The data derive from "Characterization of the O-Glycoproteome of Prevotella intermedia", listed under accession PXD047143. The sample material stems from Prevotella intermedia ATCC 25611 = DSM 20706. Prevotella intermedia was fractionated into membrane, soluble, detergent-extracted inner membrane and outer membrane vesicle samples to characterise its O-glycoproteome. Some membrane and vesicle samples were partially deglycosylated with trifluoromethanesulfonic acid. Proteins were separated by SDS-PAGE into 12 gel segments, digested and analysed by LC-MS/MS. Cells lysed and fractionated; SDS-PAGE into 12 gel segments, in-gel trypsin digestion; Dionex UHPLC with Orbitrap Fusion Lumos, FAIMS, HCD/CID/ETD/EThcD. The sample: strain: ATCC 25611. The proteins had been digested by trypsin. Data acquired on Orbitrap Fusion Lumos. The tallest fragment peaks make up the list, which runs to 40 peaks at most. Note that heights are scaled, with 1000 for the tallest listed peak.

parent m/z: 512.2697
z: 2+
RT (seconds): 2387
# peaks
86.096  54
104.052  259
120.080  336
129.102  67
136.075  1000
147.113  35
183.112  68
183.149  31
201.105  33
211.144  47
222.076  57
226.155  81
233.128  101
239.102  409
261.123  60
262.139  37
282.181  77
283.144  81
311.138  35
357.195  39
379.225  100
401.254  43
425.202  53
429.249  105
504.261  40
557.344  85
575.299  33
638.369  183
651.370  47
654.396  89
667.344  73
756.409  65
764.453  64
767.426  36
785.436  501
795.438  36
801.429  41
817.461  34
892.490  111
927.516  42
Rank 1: MPKPLAFYG (confidence 99%)
Mods: none; Molecular formula: C50H74N10O11S; Calculated monoisotopic mass: 1022.5259 Da; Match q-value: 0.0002; Measured neutral mass: 1022.525 Da
Ions assigned:
imm(Y) 136.08
b7 785.44
y2 239.10
imm(F) 120.08
imm(M) 104.05
b6 638.37
y8 892.49
internal PLAF 429.25
internal PKPLAF 654.40
internal PK 226.16
internal FY-CO 283.14
internal PLA 282.18
y6 667.34
imm(L/I) 86.10
internal PL 211.14
b3 357.20
b7-H2O 767.43
y7 795.44
internal FY 311.14
a2 201.11
internal PL-CO 183.15